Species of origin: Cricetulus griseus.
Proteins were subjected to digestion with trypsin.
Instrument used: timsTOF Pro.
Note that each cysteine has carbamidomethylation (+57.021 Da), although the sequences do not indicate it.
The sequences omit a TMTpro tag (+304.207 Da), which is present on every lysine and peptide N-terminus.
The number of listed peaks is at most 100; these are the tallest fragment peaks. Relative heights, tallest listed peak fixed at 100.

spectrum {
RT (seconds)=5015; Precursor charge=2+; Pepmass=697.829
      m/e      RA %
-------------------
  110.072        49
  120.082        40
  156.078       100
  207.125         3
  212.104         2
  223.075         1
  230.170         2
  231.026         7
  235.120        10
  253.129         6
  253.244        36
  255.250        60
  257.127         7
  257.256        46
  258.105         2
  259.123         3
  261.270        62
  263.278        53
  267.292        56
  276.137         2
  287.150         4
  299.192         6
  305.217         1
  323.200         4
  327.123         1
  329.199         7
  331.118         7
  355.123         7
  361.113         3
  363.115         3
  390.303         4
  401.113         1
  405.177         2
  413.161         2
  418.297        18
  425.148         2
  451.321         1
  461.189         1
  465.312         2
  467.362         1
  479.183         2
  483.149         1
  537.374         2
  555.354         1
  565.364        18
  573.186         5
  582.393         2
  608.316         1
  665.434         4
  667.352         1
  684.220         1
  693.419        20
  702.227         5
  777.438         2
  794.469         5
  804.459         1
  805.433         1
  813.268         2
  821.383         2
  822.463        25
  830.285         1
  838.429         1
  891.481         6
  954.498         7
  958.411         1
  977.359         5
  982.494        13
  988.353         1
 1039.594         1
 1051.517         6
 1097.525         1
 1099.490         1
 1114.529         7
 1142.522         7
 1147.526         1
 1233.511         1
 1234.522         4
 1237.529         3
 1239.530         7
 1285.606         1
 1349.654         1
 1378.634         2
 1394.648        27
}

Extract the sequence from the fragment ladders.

A precursor at m/z 697.829 with charge 2+ means a neutral mass of 1393.643 Da.

y series (read from the C-terminus; start 19.018, water plus a proton):
y1 156.078: +137.060 = H
y2 253.129: +97.051 = P
y3 413.161: +160.032 = C(+57.02)
y4 573.186: +160.025 = C(+57.02)
y5 702.227: +129.041 = E
y6 830.285: +128.058 = Q
y7 977.359: +147.074 = F
From the last y ion up to MH+: 417.29 = L/I with the terminal +304.21

Reading the b ions from the N-terminus, with a proton (1.007) as the start:
b1 418.297: +417.290 = L/I with the terminal +304.21
b2 565.364: +147.067 = F
b3 693.419: +128.055 = Q
b4 822.463: +129.044 = E
b5 982.494: +160.031 = C(+57.02)
b6 1142.522: +160.028 = C(+57.02)
What remains between the final b ion and the whole peptide (MH+, less water)? 234.12 = possibly A + Y, or F + S, or H + P (order not shown)

The spectrum matches LFQECCPH, whose calculated mass is 1393.644 Da. Note that the steps do not separate L from I.

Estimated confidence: confident, 99%
Interpreted peaks: 156.078 [y1], 110.072 [imm(H)], 120.082 [imm(F)], 1394.648 [precursor], 822.463 [b4], 693.419 [b3], 565.364 [b2], 418.297 [b1], 982.494 [b5], 235.120 [y2-H2O], 954.498 [a5], 1114.529 [a6], 1142.522 [b6], 253.129 [y2], 702.227 [y5], 977.359 [y7], 794.469 [a4], 573.186 [y4], 665.434 [a3], 390.303 [a1], 813.268 [y6-NH3], 537.374 [a2], 413.161 [y3], 405.177 [int FQE], 804.459 [b4-H2O], 805.433 [b4-NH3], 830.285 [y6], 684.220 [y5-H2O]